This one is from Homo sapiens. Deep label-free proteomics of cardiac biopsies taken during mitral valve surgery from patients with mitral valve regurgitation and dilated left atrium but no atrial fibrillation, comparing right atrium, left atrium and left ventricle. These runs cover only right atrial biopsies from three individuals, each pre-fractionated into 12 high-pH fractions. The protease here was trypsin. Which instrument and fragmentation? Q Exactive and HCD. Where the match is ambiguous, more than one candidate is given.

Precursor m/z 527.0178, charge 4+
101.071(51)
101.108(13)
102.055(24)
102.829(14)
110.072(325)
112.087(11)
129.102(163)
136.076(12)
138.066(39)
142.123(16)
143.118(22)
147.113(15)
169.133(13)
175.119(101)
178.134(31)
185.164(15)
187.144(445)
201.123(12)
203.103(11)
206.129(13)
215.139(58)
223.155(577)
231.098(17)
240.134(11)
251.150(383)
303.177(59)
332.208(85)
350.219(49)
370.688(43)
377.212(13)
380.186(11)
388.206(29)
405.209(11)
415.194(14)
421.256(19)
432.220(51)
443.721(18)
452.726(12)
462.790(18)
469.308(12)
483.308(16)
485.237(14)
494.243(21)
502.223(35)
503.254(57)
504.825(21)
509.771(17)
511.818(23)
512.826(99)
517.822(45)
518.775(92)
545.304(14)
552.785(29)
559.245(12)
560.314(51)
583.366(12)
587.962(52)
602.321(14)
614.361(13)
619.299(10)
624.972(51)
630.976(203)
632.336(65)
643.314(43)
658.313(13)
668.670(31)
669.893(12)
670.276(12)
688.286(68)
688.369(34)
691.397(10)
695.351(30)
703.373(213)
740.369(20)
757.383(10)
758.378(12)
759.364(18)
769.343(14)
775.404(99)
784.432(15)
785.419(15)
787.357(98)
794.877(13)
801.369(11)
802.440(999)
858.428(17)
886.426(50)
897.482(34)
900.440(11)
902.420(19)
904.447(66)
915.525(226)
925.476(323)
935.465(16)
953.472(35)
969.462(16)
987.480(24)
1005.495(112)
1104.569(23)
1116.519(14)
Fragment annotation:
| m/z | ion |
|---|---|
| 175.119 | y1 +R |
| 303.177 | y2 +Q |
| 432.220 | y3 +E |
| 560.314 | y4 +K |
| 688.369 | y5 +Q |
| 775.404 | y6 +S |
| 388.206 | y6(2+) |
| 904.447 | y7 +E |
| 452.726 | y7(2+) |
| 1005.495 | y8 +T |
| 503.254 | y8(2+) |
| 1104.569 | y9 +V |
| 552.785 | y9(2+) |
| 602.321 | y10(2+) +V |
| 695.351 | y12(2+) +GE |
| 587.962 | y15(3+) +TRN(deam) |
| 630.976 | y16(3+) +E |
| 668.670 | y17(3+) +I |
| 215.139 | b2 +TI |
| 902.420 | b8 |
| 415.194 | y3-NH3 |
| 758.378 | y6-NH3 |
| 443.721 | y7-H2O(2+) |
| 987.480 | y8-H2O |
| 494.243 | y8-H2O(2+) |
| 187.144 | a2 |
| 502.223 | internal ETRN(deam) |
| 101.071 | imm. Q |
| 101.108 | imm. K |
| 102.055 | imm. E |
| 112.087 | imm. R-NH3 |
Peptide call: TIETRN(deam)GEVVTESQKEQR - near certain, 98%
Modifications: deamidation on N6 | Precursor mass error: +1.2 ppm | Intensity explained: 27% | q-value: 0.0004 | Species: Homo sapiens